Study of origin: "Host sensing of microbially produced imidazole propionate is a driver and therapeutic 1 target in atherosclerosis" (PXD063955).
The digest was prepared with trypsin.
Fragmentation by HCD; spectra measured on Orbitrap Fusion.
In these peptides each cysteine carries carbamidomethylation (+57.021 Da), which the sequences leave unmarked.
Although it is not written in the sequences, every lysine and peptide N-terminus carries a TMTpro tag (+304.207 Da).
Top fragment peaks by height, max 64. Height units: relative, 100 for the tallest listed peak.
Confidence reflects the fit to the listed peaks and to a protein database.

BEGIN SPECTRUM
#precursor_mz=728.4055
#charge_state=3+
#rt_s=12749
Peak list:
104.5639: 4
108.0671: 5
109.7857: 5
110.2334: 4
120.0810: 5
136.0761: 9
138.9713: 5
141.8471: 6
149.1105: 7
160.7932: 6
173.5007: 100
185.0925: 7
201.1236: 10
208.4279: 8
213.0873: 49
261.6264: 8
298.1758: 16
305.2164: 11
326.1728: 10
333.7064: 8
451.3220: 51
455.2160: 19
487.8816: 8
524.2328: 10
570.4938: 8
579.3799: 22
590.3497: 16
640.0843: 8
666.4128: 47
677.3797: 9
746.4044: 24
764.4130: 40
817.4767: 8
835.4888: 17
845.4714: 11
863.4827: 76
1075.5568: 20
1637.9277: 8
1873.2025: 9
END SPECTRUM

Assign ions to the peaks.
mz,ion
451.3220,y1
579.3799,y2
666.4128,y3
333.7064,y3²⁺
590.3497,b3
677.3797,b4
764.4130,b5
863.4827,b6
1075.5568,b8
746.4044,b5-H2O
845.4714,b6-H2O
835.4888,a6
185.0925,internal-PD-CO
201.1236,internal-SL
213.0873,internal-PD
326.1728,internal-PDI
455.2160,internal-PDIE
305.2164,cleaved tag

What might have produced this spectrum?
GIDSSVPDIESLSQK - 99%

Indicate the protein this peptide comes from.
Remodeling and spacing factor 1 (Rsf1, E9PWW9), residues 516 to 530.

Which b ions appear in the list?
b3, b4, b5, b6 and b8.